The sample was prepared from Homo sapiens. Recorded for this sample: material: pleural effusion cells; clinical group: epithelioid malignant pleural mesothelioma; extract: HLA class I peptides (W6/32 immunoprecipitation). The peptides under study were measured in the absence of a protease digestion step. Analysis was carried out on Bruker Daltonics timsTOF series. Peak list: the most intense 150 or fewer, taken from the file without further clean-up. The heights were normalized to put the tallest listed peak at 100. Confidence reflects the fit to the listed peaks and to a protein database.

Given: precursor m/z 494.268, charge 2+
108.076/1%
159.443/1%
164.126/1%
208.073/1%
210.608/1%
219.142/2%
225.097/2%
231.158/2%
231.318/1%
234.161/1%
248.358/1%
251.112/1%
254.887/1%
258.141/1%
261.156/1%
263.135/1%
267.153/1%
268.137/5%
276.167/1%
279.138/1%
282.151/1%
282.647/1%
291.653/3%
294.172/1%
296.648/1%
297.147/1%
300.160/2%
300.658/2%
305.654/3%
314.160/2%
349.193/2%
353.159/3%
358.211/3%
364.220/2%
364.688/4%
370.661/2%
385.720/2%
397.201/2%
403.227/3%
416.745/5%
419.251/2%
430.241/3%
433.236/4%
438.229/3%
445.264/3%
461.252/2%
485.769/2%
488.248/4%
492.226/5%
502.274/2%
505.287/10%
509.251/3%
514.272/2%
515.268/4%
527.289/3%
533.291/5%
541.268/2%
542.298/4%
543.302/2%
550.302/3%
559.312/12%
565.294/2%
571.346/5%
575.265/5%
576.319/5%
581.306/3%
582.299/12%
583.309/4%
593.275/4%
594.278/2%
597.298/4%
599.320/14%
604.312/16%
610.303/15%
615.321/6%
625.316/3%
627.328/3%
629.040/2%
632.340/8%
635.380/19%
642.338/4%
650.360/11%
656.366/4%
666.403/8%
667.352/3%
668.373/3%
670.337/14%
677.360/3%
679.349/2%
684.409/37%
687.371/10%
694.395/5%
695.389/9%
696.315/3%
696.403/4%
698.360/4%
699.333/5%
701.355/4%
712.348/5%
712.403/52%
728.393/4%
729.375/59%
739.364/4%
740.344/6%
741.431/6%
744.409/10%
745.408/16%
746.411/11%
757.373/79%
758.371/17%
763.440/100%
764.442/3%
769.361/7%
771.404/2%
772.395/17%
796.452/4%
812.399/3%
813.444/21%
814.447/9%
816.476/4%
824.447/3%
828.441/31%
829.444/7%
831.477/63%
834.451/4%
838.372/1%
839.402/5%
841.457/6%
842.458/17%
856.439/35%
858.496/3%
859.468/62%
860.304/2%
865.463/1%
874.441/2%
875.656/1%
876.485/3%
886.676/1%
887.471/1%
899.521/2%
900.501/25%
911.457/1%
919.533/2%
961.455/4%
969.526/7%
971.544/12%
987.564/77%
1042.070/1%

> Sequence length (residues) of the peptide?
Length: 8 residues.

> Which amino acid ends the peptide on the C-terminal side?
L/I, that is, leucine or isoleucine.

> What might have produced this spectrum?
SHQRTFVL
P(correct): 99%

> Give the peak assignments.
225.097,b2+
296.648,b5-H2O++
297.147,b5-NH3++
305.654,b5++
353.159,b3+
492.226,b4-NH3+
509.251,b4+
582.299,a5+
583.309,a5+ isotope
593.275,b5-NH3+
594.278,b5-NH3+ isotope
610.303,b5+
635.380,y5+
729.375,a6+
739.364,b6-H2O+
740.344,b6-NH3+
757.373,b6+
758.371,b6+ isotope
763.440,y6+
764.442,y6+ isotope
828.441,a7+
829.444,a7+ isotope
839.402,b7-NH3+
856.439,b7+
900.501,y7+

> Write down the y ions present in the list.
y5, y6 and y7.